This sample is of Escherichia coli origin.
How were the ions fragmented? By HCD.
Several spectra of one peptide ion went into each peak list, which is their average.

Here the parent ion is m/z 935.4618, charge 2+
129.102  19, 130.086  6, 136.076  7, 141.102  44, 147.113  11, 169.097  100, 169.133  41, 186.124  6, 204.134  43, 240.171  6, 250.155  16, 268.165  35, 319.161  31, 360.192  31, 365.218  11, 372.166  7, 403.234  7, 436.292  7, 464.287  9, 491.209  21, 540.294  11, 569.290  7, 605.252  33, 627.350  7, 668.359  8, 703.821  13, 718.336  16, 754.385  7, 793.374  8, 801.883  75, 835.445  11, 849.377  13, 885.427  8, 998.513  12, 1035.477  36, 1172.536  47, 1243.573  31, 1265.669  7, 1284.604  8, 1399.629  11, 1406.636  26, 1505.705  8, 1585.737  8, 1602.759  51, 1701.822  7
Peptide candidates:
1) APVPVYAHVSMINGDDGK | 99%
PTMs: none; Share of listed intensity explained: 87%; Bond coverage: 14 of 17; Protein match: Glutamate--tRNA ligase (gltX, P04805); Position in protein: 219-236; Residues the ladder does not order: A1-P2, V9-S10, G14-D15
What each peak is: 129.102 (y1-H2O) | 130.086 (y1-NH3) | 136.076 (immonium Y) | 141.102 (a2) | 147.113 (y1) | 169.097 (b2) | 186.124 (y2-H2O) | 204.134 (y2) | 240.171 (a3) | 250.155 (b3-H2O) | 268.165 (b3) | 319.161 (y3) | 360.192 (internal-PVY) | 365.218 (b4) | 372.166 (internal-YAH) | 436.292 (a5) | 464.287 (b5) | 491.209 (y5) | 605.252 (y6) | 627.350 (b6) | 703.821 (y13²⁺) | 718.336 (y7) | 793.374 (y15-NH3²⁺) | 801.883 (y15²⁺) | 835.445 (b8) | 849.377 (y8) | 1035.477 (y10) | 1172.536 (y11) | 1243.573 (y12) | 1265.669 (b12) | 1406.636 (y13) | 1505.705 (y14) | 1585.737 (y15-NH3) | 1602.759 (y15) | 1701.822 (y16)